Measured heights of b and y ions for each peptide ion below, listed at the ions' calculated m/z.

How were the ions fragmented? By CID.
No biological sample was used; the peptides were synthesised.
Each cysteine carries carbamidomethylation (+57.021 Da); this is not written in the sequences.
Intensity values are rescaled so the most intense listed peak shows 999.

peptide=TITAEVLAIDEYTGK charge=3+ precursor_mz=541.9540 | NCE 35
x=204.134 y=16 y2
x=215.139 y=244 b2
x=299.148 y=13 y5++
x=305.182 y=21 y3
x=316.187 y=54 b3
x=387.224 y=27 b4
x=413.203 y=417 y7++
x=448.722 y=117 y8++
x=468.245 y=95 y4
x=505.264 y=134 y9++
x=516.266 y=174 b5
x=554.798 y=14 y10++
x=597.288 y=111 y5
x=615.335 y=149 b6
x=619.319 y=20 y11++
x=705.362 y=999 y13++
x=712.315 y=316 y6
x=728.419 y=99 b7
x=761.904 y=41 y14++
x=799.456 y=180 b8
x=825.399 y=155 y7
x=896.436 y=74 y8
x=912.540 y=29 b9
x=1009.520 y=13 y9
x=1027.567 y=16 b10
x=1108.589 y=3 y10
x=1237.631 y=5 y11

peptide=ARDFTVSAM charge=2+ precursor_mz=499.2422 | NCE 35
x=150.058 y=259 y1
x=221.095 y=196 y2
x=228.146 y=14 b2
x=296.148 y=4 b5++
x=308.127 y=380 y3
x=343.172 y=13 b3
x=345.682 y=8 b6++
x=389.198 y=52 b7++
x=407.196 y=600 y4
x=424.717 y=524 b8++
x=490.241 y=548 b4
x=508.244 y=61 y5
x=591.289 y=123 b5
x=655.312 y=10 y6
x=690.357 y=835 b6
x=770.339 y=23 y7
x=777.389 y=367 b7
x=848.426 y=999 b8
x=926.440 y=1 y8

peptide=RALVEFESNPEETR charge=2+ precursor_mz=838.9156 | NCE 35
x=276.167 y=264 y2
x=341.230 y=204 b3
x=405.209 y=309 y3
x=423.229 y=190 b7++
x=440.298 y=138 b4
x=481.215 y=76 y8++
x=523.767 y=45 b9++
x=534.252 y=74 y4
x=569.341 y=704 b5
x=572.293 y=86 b10++
x=619.270 y=65 y10++
x=631.305 y=450 y5
x=701.336 y=35 b12++
x=716.409 y=246 b6
x=725.346 y=171 y12++
x=745.348 y=283 y6
x=751.860 y=94 b13++
x=832.380 y=660 y7
x=845.452 y=295 b7
x=932.484 y=171 b8
x=961.422 y=204 y8
x=1046.526 y=999 b9
x=1108.491 y=844 y9
x=1143.579 y=47 b10
x=1237.533 y=207 y10
x=1272.622 y=598 b11
x=1336.602 y=126 y11
x=1401.664 y=813 b12
x=1449.686 y=207 y12
x=1502.712 y=266 b13
x=1520.723 y=399 y13

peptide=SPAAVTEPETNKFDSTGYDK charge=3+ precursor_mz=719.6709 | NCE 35
x=213.105 y=1 y3++
x=256.129 y=77 b3
x=262.140 y=3 y2
x=292.140 y=4 y5++
x=327.166 y=122 b4
x=393.169 y=4 y7++
x=425.203 y=5 y3
x=426.235 y=132 b5
x=466.703 y=5 y8++
x=482.225 y=14 y4
x=527.282 y=62 b6
x=530.751 y=11 y9++
x=583.272 y=6 y5
x=613.307 y=7 b12++
x=638.296 y=81 y11++
x=656.325 y=66 b7
x=670.304 y=46 y6
x=686.841 y=7 b13++
x=744.354 y=22 b14++
x=751.344 y=234 y13++
x=753.378 y=7 b8
x=785.331 y=30 y7
x=787.870 y=3 b15++
x=815.865 y=134 y14++
x=838.394 y=1 b16++
x=866.389 y=999 y15++
x=866.905 y=999 b17++
x=882.420 y=17 b9
x=932.400 y=38 y8
x=948.437 y=7 b18++
x=951.442 y=470 y17++
x=983.468 y=5 b10
x=1060.495 y=4 y9
x=1097.511 y=4 b11
x=1174.537 y=3 y10
x=1225.606 y=2 b12
x=1275.585 y=5 y11
x=1372.674 y=2 b13
x=1404.628 y=2 y12
x=1487.701 y=1 b14
x=1501.681 y=8 y13
x=1574.733 y=1 b15

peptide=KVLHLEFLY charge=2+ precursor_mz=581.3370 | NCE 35
x=182.081 y=36 y1
x=228.171 y=4 b2
x=239.660 y=1 b4++
x=295.165 y=52 y2
x=296.202 y=6 b5++
x=341.255 y=20 b3
x=360.724 y=3 b6++
x=411.213 y=4 y6++
x=434.258 y=79 b7++
x=442.234 y=23 y3
x=478.314 y=71 b4
x=490.800 y=999 b8++
x=571.276 y=27 y4
x=591.398 y=70 b5
x=684.360 y=21 y5
x=720.440 y=90 b6
x=821.419 y=61 y6
x=867.509 y=118 b7
x=934.503 y=25 y7
x=980.593 y=169 b8
x=1033.572 y=17 y8

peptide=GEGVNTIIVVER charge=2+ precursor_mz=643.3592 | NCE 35
x=187.071 y=17 b2
x=244.093 y=65 b3
x=304.162 y=154 y2
x=343.161 y=150 b4
x=364.737 y=1 y6++
x=403.230 y=316 y3
x=457.204 y=45 b5
x=472.282 y=16 y8++
x=502.298 y=421 y4
x=521.816 y=38 y9++
x=550.327 y=37 y10++
x=558.252 y=60 b6
x=615.382 y=999 y5
x=671.336 y=190 b7
x=728.466 y=290 y6
x=784.420 y=141 b8
x=829.514 y=231 y7
x=883.488 y=137 b9
x=943.557 y=784 y8
x=982.557 y=114 b10
x=1042.625 y=26 y9
x=1099.647 y=108 y10
x=1111.599 y=43 b11

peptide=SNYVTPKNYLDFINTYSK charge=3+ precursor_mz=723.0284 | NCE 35
x=234.145 y=104 y2
x=363.195 y=35 y6++
x=365.146 y=443 b3
x=395.708 y=13 b7++
x=397.208 y=100 y3
x=436.729 y=174 y7++
x=452.730 y=131 b8++
x=464.214 y=391 b4
x=494.243 y=97 y8++
x=498.256 y=351 y4
x=534.261 y=228 b9++
x=550.785 y=31 y9++
x=565.262 y=347 b5
x=590.803 y=934 b10++
x=612.299 y=900 y5
x=632.316 y=385 y10++
x=648.317 y=644 b11++
x=662.314 y=24 b6
x=753.385 y=24 y12++
x=778.393 y=527 b13++
x=790.409 y=10 b7
x=835.415 y=127 b14++
x=872.451 y=583 y7
x=885.938 y=93 b15++
x=904.452 y=84 b8
x=967.470 y=345 b16++
x=987.478 y=999 y8
x=1010.986 y=213 b17++
x=1040.523 y=9 y17++
x=1067.516 y=129 b9
x=1100.562 y=98 y9
x=1180.600 y=99 b10
x=1442.695 y=40 b12

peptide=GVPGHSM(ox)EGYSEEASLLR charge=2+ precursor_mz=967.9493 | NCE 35
x=288.203 y=9 y2
x=311.171 y=3 b4
x=401.287 y=19 y3
x=448.230 y=89 b5
x=488.319 y=95 y4
x=516.216 y=8 b10++
x=534.272 y=9 y9++
x=535.262 y=45 b6
x=559.356 y=152 y5
x=562.783 y=6 y10++
x=624.253 y=1 b12++
x=627.304 y=26 y11++
x=682.298 y=52 b7
x=688.399 y=161 y6
x=688.775 y=161 b13++
x=700.822 y=13 y12++
x=724.293 y=4 b14++
x=744.338 y=19 y13++
x=767.809 y=17 b15++
x=811.340 y=118 b8
x=812.867 y=395 y14++
x=817.441 y=68 y7
x=824.351 y=19 b16++
x=841.378 y=39 y15++
x=868.362 y=33 b9
x=880.893 y=999 b17++
x=904.473 y=355 y8
x=1031.425 y=77 b10
x=1067.537 y=117 y9
x=1118.457 y=18 b11
x=1124.558 y=311 y10
x=1247.500 y=86 b12
x=1253.601 y=144 y11
x=1376.542 y=50 b13
x=1400.636 y=150 y12
x=1447.579 y=35 b14
x=1487.668 y=336 y13
x=1534.611 y=15 b15
x=1624.727 y=15 y14
x=1647.696 y=30 b16
x=1681.749 y=46 y15
x=1760.780 y=50 b17
x=1778.801 y=17 y16

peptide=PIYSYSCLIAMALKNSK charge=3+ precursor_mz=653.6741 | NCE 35
x=211.144 y=29 b2
x=234.145 y=2 y2
x=295.187 y=1 y5++
x=348.188 y=15 y3
x=374.207 y=20 b3
x=396.226 y=5 y7++
x=431.744 y=10 y8++
x=461.239 y=10 b4
x=476.283 y=13 y4
x=488.286 y=9 y9++
x=544.828 y=5 y10++
x=589.367 y=19 y5
x=624.303 y=7 b5
x=624.844 y=27 y11++
x=660.404 y=14 y6
x=668.360 y=38 y12++
x=711.335 y=3 b6
x=749.891 y=67 y13++
x=791.444 y=27 y7
x=793.407 y=169 y14++
x=806.417 y=2 b14++
x=862.482 y=40 y8
x=863.439 y=18 b15++
x=871.365 y=7 b7
x=874.939 y=999 y15++
x=906.955 y=6 b16++
x=931.481 y=91 y16++
x=975.566 y=12 y9
x=984.450 y=17 b8
x=1088.650 y=3 y10
x=1097.534 y=6 b9
x=1168.571 y=8 b10
x=1248.680 y=1 y11
x=1299.611 y=1 b11
x=1335.712 y=1 y12
x=1370.648 y=1 b12
x=1483.732 y=1 b13
x=1498.776 y=1 y13

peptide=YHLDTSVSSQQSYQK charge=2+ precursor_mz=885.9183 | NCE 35
x=275.171 y=23 y2
x=301.130 y=428 b2
x=414.214 y=273 b3
x=438.235 y=59 y3
x=478.228 y=2 y8++
x=525.267 y=176 y4
x=529.241 y=199 b4
x=571.278 y=3 y10++
x=630.288 y=124 b5
x=653.325 y=100 y5
x=679.315 y=4 y12++
x=717.320 y=111 b6
x=735.857 y=14 y13++
x=748.836 y=3 b13++
x=781.384 y=109 y6
x=804.387 y=365 y14++
x=812.866 y=65 b14++
x=816.389 y=330 b7
x=868.416 y=999 y7
x=903.421 y=117 b8
x=955.448 y=815 y8
x=990.453 y=50 b9
x=1054.516 y=244 y9
x=1118.511 y=95 b10
x=1141.548 y=278 y10
x=1242.596 y=374 y11
x=1246.570 y=171 b11
x=1333.602 y=64 b12
x=1357.623 y=433 y12
x=1470.707 y=667 y13
x=1496.665 y=73 b13
x=1607.766 y=10 y14
x=1624.724 y=47 b14